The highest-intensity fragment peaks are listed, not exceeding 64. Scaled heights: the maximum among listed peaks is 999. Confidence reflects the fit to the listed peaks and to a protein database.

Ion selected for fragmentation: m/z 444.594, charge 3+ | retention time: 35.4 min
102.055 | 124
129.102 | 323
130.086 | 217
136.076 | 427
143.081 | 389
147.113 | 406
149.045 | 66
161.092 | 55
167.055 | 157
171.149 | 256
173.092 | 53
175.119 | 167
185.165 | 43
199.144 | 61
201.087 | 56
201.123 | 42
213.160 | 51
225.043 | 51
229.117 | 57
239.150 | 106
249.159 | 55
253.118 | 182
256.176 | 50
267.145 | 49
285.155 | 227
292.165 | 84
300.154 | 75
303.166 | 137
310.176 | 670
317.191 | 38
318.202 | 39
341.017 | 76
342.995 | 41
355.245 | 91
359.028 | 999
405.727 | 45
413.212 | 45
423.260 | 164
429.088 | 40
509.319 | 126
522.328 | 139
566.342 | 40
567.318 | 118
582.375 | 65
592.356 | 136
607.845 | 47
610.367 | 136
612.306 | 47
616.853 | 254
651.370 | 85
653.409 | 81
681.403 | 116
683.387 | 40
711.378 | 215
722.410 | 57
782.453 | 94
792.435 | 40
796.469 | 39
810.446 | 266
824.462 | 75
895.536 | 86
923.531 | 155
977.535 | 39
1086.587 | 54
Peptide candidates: {"VVRPGTAEVIYK": "firm, 99%"}
Mods: none; Elemental formula: C61H102N16O17; Bonds covered: 10 of 11; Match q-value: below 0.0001; Precursor neutral mass: 1330.760 Da
Interpreted peaks:
m/z 310.176: y2+
m/z 136.076: immonium Y
m/z 147.113: y1+
m/z 129.102: y1-H2O+
m/z 810.446: b8+
m/z 171.149: a2+
m/z 616.853: y11++
m/z 130.086: y1-NH3+
m/z 423.260: y3+
m/z 522.328: y4+
m/z 610.367: b6+
m/z 592.356: b6-H2O+
m/z 509.319: b5+
m/z 102.055: immonium E
m/z 567.318: y10++
m/z 681.403: b7+
m/z 782.453: a8+
m/z 355.245: b3+
m/z 651.370: y5+
m/z 292.165: y2-H2O+
m/z 653.409: a7+
m/z 300.154: AEV internal
m/z 582.375: a6+
m/z 199.144: b2+
m/z 722.410: y6+
m/z 229.117: EV internal
m/z 201.087: AE internal
m/z 173.092: TA internal
m/z 213.160: VI internal
m/z 256.176: VR internal
m/z 607.845: y11-H2O++
m/z 405.727: b8++
m/z 185.165: VI-CO internal
m/z 201.123: EV-CO internal
m/z 792.435: b8-H2O+
m/z 977.535: y9+

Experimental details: Sample from Drosophila melanogaster. For digestion, trypsin was used. Spectra were recorded on Q Exactive using HCD fragmentation.